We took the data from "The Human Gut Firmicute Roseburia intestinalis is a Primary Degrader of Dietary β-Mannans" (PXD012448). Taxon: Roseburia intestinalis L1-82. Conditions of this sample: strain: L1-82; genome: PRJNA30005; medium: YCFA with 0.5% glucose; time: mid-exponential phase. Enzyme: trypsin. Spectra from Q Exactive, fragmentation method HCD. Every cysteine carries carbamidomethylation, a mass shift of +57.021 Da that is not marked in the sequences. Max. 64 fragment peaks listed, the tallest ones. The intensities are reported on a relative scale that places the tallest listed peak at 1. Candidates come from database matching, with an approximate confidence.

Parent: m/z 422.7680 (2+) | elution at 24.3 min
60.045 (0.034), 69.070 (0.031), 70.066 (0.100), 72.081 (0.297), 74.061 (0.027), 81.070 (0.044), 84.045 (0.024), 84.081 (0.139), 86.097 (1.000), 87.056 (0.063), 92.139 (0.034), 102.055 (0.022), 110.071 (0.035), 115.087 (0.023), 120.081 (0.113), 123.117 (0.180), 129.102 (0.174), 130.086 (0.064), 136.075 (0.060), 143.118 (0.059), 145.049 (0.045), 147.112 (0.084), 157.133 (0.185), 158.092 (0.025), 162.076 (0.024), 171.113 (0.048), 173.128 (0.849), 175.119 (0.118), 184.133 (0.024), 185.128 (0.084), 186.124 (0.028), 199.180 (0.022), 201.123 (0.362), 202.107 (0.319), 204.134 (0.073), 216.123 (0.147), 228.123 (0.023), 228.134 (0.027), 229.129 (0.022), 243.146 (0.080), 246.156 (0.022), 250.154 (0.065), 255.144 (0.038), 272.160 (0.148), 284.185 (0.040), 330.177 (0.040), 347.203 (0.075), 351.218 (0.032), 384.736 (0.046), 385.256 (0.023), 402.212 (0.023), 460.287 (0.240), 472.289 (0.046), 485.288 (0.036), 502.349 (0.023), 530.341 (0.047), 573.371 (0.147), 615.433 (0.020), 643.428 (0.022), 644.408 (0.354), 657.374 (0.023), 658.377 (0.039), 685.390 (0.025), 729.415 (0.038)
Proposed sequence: SLAIITAR
Match confidence: possible, 50%
Other possibilities: SIAIITAR [possible, 50%]
The I/L forms fit the peaks equally well.
Neutral mass: 843.521 Da
Labelled peaks under the best match: y1 at 175.119; y2 at 246.156; y3 at 347.203; y4 at 460.287; y5 at 573.371; y6 at 644.408; b2 at 201.123; b3 at 272.160; y1-17 at 158.092; y2-17 at 229.129; y3-17 at 330.177; a1 at 60.045; a2 at 173.128; internal LA-28 at 157.133; internal LA at 185.128; Imm-T at 74.061; Imm-L/I at 86.097